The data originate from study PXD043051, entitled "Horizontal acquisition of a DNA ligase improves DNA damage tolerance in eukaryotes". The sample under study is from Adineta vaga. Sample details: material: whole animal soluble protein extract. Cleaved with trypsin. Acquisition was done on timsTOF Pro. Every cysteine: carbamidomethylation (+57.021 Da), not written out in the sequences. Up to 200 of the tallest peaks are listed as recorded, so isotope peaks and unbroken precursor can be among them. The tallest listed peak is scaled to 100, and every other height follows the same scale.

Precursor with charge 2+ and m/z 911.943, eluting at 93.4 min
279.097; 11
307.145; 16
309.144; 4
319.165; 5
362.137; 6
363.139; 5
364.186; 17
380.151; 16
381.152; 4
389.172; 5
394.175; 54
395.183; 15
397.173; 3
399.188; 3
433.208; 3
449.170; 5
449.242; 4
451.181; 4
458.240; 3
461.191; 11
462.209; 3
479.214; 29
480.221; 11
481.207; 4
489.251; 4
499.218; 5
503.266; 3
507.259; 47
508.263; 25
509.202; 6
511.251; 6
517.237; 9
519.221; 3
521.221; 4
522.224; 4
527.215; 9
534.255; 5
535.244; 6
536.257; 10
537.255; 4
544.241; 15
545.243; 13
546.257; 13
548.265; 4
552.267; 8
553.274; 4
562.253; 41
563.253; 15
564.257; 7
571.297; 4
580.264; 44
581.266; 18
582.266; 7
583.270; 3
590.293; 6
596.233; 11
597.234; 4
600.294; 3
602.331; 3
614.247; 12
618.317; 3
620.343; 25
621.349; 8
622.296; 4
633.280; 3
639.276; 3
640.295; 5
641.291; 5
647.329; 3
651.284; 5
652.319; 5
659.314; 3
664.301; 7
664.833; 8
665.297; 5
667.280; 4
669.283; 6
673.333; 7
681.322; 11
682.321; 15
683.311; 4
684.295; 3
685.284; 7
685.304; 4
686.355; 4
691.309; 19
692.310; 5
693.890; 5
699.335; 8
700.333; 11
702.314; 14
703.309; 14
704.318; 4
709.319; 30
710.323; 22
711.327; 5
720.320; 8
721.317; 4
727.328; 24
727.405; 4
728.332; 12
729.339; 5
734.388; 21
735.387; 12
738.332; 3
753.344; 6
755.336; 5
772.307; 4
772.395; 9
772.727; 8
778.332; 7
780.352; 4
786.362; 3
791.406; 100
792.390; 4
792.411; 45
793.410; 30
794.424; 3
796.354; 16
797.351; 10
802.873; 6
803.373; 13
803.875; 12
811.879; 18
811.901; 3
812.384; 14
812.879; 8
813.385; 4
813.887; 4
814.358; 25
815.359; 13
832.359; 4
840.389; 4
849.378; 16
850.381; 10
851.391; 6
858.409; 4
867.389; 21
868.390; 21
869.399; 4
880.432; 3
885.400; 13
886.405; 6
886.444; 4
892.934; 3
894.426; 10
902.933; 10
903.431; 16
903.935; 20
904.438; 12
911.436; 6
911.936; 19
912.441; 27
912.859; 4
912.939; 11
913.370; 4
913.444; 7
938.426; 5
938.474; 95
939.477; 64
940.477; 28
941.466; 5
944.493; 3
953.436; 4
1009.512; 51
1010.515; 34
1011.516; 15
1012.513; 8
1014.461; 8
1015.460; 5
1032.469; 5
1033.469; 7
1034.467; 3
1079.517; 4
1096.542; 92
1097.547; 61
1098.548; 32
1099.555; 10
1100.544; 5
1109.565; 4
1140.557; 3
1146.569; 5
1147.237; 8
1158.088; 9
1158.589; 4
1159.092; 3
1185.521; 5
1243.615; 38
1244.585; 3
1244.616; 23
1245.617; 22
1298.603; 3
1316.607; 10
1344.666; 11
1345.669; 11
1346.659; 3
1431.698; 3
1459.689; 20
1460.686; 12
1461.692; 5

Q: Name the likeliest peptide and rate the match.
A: SLYDTFSAFGNILSCK
Probability correct: 0.99

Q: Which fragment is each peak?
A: 307.145 [y2]; 394.175 [y3]; 507.259 [y4]; 620.343 [y5]; 734.388 [y6]; 791.406 [y7]; 938.474 [y8]; 1009.512 [y9]; 1096.542 [y10]; 1243.615 [y11]; 1344.666 [y12]; 1459.689 [y13]; 811.879 [y14 2+]; 364.186 [b3]; 479.214 [b4]; 580.264 [b5]; 727.328 [b6]; 814.358 [b7]; 885.400 [b8]; 1032.469 [b9]; 1316.607 [b12]; 489.251 [y4-H2O]; 602.331 [y5-H2O]; 1079.517 [y10-NH3]; 802.873 [y14-H2O 2+]; 803.373 [y14-NH3 2+]; 562.253 [b5-H2O]; 709.319 [b6-H2O]; 796.354 [b7-H2O]; 867.389 [b8-H2O]; 1014.461 [b9-H2O]; 1185.521 [b11-H2O]; 1298.603 [b12-H2O]; 552.267 [a5]; 699.335 [a6]; 786.362 [a7]; 902.933 [precursor-H2O 2+]; 903.431 [precursor-NH3 2+]; 911.936 [precursor 2+]; 279.097 [internal YD]; 451.181 [internal DTFS]; 527.215 [internal YDTF]; 395.183 [y3 isotope]; 480.221 [b4 isotope]; 508.263 [y4 isotope]; 553.274 [a5 isotope]; 563.253 [b5-H2O isotope]; 564.257 [b5-H2O 2nd isotope]; 581.266 [b5 isotope]; 582.266 [b5 2nd isotope]; 583.270 [b5 3rd isotope]; 621.349 [y5 isotope]; 710.323 [b6-H2O isotope]; 711.327 [b6-H2O 2nd isotope]; 728.332 [b6 isotope]; 729.339 [b6 2nd isotope]; 735.387 [y6 isotope]; 792.411 [y7 isotope]; 793.410 [y7 2nd isotope]; 797.351 [b7-H2O isotope]; 803.875 [y14-NH3 2+ isotope]; 812.384 [y14 2+ isotope]; 812.879 [y14 2+ 2nd isotope]; 813.385 [y14 2+ 3rd isotope]; 815.359 [b7 isotope]; 868.390 [b8-H2O isotope]; 869.399 [b8-H2O 2nd isotope]; 886.405 [b8 isotope]; 903.935 [precursor-NH3 2+ isotope]; 904.438 [precursor-NH3 2+ 2nd isotope]; 912.441 [precursor 2+ isotope]; 912.939 [precursor 2+ 2nd isotope]; 913.444 [precursor 2+ 3rd isotope]; 939.477 [y8 isotope]; 940.477 [y8 2nd isotope]; 1010.515 [y9 isotope]; 1011.516 [y9 2nd isotope]; 1012.513 [y9 3rd isotope]; 1015.460 [b9-H2O isotope]; 1097.547 [y10 isotope]; 1098.548 [y10 2nd isotope]; 1099.555 [y10 3rd isotope]; 1244.616 [y11 isotope]; 1245.617 [y11 2nd isotope]; 1345.669 [y12 isotope]; 1460.686 [y13 isotope]; 1461.692 [y13 2nd isotope]

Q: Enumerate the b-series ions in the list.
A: b3, b4, b5, b6, b7, b8, b9 and b12.

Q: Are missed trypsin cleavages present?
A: Missed cleavages: none.

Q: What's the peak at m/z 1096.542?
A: m/z 1096.542 is labelled y10, which refers to the last 10 residues (SAFGNILSCK), charge 1+.